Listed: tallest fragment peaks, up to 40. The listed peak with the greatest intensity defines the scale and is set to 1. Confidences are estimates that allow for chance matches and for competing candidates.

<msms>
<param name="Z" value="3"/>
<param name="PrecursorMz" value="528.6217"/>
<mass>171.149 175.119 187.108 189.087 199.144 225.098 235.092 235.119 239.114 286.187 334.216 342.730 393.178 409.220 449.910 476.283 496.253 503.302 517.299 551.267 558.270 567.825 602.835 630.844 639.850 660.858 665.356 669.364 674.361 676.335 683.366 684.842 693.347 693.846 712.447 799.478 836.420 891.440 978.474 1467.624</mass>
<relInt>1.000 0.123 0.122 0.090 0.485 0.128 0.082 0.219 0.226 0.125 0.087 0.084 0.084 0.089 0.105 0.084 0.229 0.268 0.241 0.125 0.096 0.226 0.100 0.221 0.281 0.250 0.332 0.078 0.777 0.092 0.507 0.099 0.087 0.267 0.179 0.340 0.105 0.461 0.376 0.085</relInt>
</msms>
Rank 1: RKTNVLSPHTSGSIS (strong)
PTMs: none | Backbone bonds with an ion: 6 of 14
Fragment matches:
517.299 b9++
551.267 y6
567.825 b10++
630.844 b12-H2O++
639.850 b12++
674.361 b13-H2O++
683.366 b13++
712.447 b6
799.478 b7

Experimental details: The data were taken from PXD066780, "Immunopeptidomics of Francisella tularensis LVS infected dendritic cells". The peptides were not produced by a protease digestion step. Instrument for these spectra: Q Exactive.